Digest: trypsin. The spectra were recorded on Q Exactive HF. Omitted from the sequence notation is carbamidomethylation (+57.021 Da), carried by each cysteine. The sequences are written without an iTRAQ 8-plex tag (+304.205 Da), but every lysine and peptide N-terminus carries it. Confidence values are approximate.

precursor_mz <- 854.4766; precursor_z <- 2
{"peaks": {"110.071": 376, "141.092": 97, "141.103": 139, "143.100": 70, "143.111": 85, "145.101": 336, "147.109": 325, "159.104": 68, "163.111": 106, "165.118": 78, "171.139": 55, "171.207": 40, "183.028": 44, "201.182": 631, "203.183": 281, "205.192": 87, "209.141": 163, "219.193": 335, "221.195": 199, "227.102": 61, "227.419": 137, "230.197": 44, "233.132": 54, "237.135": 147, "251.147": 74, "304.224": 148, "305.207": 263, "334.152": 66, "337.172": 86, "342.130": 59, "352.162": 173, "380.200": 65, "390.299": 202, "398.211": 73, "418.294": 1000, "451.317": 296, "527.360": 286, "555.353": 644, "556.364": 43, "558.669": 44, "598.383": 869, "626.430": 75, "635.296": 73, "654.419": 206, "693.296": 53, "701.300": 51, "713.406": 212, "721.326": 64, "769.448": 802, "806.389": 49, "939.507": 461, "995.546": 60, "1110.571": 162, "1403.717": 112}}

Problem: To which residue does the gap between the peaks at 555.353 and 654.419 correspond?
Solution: The residue mass of valine (V) is 99.068, which matches the gap of 99.066.

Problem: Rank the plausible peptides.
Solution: LHVDPEN[Deamidated]FK (confidence 99%)

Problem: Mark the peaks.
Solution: 451.317 [y(1)], 598.383 [y(2)], 713.406 [y(3)], 939.507 [y(5)], 418.294 [b(1)], 555.353 [b(2)], 654.419 [b(3)], 769.448 [b(4)], 995.546 [b(6)], 1110.571 [b(7)], 390.299 [a(1)], 527.360 [a(2)], 626.430 [a(3)], 209.141 [internal-HV-CO], 227.102 [internal-PE], 237.135 [internal-HV], 342.130 [internal-DPE], 352.162 [internal-HVD], 110.071 [imm(H)]

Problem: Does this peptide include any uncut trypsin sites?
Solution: None present.

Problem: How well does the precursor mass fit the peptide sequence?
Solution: That is an error of -3.9 ppm, since the calculated m/z is 854.4799.

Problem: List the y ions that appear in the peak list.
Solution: y1, y2, y3 and y5.

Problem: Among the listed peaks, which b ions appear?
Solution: b1, b2, b3, b4, b6 and b7.